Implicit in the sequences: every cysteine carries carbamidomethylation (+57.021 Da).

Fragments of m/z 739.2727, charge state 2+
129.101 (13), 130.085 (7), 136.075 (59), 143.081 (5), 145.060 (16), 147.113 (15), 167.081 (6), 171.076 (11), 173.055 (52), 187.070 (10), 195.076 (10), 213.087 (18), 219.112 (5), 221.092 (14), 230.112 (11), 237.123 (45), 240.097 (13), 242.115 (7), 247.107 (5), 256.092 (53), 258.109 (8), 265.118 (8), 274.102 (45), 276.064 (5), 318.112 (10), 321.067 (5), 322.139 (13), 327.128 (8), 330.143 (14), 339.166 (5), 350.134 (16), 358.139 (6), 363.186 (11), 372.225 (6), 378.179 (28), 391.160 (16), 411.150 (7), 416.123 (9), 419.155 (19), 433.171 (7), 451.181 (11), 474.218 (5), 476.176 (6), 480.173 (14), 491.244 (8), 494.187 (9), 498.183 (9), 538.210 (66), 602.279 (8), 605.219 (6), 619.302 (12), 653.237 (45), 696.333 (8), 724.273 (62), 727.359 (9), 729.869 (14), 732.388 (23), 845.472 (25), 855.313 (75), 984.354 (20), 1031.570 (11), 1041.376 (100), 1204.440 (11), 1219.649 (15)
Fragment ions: y1 +K 147.113, y3 +CA 378.179, y4 +C 538.210, y5 +D 653.237, y6 +A 724.273, y7 +M 855.313, y8 +E 984.354, y9 +G 1041.376, y10 +Y 1204.440, b1 +(carb)-E 173.055, b2 +T 274.102, b4 +YG 494.187, y1-H2O 129.101, y1-NH3 130.085, b2-H2O 256.092, b3-H2O 419.155, b4-H2O 476.176, b5-H2O 605.219, a1 145.060, int GE 187.070, int YG 221.092, int TY-CO 237.123, int TY-H2O 247.107, int TY 265.118, int DC 276.064, int GEM 318.112, int CC 321.067, int TYG 322.139, int YGE 350.134, int TYGE 451.181, immonium Y 136.075
Possible peptides: {"(carb)-ETYGEMADCCAK": 0.85, "something unlisted": 0.15}
PTMs: carbamylation on the N-terminus
Elemental formula: C57H88N16O24S3
Theoretical neutral mass: 1476.5320 Da
Mass error: -0.7 ppm
Cleavages seen: 10 of 11
Taxon: Homo sapiens
Neutral mass: 1476.531 Da
Order taken from the database: C10-A11

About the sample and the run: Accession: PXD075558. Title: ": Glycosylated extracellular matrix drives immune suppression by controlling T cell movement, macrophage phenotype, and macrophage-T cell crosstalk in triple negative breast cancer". The material is from Homo sapiens. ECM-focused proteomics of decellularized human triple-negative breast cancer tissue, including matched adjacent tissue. Digestion was done with trypsin. The instrument used was Q Exactive.